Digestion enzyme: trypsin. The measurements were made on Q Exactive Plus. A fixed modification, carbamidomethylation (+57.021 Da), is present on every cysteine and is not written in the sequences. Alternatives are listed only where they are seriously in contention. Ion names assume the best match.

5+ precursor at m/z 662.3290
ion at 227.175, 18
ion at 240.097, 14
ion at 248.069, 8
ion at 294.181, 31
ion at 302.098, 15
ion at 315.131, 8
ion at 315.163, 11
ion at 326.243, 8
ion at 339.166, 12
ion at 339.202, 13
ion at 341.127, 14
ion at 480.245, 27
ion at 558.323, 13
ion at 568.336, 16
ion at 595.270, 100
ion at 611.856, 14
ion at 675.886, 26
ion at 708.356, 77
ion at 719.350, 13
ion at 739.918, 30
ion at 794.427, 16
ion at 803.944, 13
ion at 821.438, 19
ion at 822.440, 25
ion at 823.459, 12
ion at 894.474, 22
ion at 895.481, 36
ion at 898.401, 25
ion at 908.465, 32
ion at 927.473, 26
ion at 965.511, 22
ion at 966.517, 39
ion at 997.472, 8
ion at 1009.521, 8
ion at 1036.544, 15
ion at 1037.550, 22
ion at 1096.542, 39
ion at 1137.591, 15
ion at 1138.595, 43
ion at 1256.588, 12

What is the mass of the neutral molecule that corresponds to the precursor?
A neutral mass of 3306.609 Da follows from (m/z − 1.00728) × 5.

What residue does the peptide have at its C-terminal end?
K, that is, lysine.

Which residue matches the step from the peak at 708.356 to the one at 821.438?
A gap of 113.082 fits leucine or isoleucine (L/I), residue mass 113.084.

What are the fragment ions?
- y5, 595.270
- y6, 708.356
- y10, 1096.542
- y8, 908.465
- y2, 294.181
- b13^2, 739.918
- y4, 480.245
- b12^2, 675.886
- b16^2, 927.473
- y7, 821.438
- internal LL, 227.175
- b10^2, 568.336
- internal N(+0.98)GE, 302.098
- b11^2, 611.856
- b14^2, 803.944
- y11, 1256.588
- internal SC, 248.069
- y9, 1009.521

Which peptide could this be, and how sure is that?
KGHVLFRPTVSQQQSCPTCSTSLLN(+0.98)GEFK
Match probability: 0.99
Close rivals: none found

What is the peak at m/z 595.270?
The peak at m/z 595.270 is assigned to y5, which represents the last 5 residues (NGEFK), charge 1+.

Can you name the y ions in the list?
y2, y4, y5, y6, y7, y8, y9, y10 and y11.

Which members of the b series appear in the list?
b10, b11, b12, b13, b14 and b16.